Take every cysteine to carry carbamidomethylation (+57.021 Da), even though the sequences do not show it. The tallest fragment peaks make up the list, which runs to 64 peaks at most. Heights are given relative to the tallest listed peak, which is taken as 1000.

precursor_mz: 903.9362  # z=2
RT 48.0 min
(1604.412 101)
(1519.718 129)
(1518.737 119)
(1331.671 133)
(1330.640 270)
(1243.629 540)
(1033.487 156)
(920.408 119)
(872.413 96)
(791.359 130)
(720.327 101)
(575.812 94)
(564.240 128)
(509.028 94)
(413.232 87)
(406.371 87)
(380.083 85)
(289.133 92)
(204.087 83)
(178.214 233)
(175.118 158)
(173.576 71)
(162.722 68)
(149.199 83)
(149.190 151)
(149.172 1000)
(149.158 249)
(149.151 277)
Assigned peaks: y1 +R = 175.118, y5 = 720.327, y6 +A = 791.359, y7 +E = 920.408, y8 +L = 1033.487, y10 +PL = 1243.629, y11 +S = 1330.640, y13 +ST = 1518.737, b2 +KC = 289.133, b5 +STS = 564.240
Top candidate: KCSTSPLLEACTFHR
Confidence: 0.99
Next best: none
Mods: only the fixed ones | Explained intensity: 37% | Bonds covered: 8 of 14

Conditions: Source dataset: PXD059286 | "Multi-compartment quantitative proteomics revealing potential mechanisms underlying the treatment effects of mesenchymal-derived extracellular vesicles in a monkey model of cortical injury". The sample was obtained from Macaca mulatta. The protease used was trypsin. Note that the data were acquired on Orbitrap Fusion Lumos with HCD fragmentation.